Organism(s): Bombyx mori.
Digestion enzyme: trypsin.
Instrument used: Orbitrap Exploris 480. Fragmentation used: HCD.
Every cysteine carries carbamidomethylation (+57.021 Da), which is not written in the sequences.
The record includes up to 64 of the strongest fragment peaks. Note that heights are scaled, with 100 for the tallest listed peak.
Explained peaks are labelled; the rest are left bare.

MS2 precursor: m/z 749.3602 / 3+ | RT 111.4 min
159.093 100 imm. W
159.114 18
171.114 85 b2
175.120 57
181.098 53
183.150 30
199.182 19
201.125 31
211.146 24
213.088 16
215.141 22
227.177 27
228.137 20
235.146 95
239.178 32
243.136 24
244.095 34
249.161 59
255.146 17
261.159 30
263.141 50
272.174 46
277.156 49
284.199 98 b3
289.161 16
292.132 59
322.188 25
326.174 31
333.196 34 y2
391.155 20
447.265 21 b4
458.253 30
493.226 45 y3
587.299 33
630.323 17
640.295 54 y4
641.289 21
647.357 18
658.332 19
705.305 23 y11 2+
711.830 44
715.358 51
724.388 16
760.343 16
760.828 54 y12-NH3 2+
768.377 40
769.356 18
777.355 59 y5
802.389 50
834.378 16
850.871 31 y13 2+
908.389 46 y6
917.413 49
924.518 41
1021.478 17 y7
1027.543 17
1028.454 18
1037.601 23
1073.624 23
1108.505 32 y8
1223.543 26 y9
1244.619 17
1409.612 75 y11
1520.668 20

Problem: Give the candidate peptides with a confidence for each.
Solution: GLLYVYQGEDSLMHFCWK
Reliability: high

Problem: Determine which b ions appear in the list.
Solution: b2, b3 and b4.

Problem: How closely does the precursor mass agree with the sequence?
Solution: Calculation gives m/z 749.3518, hence an error of +11.2 ppm.

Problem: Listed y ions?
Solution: y2, y3, y4, y5, y6, y7, y8, y9, y11 and y13.

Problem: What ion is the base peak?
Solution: Identity of m/z 159.093: imm. W - the immonium ion of tryptophan.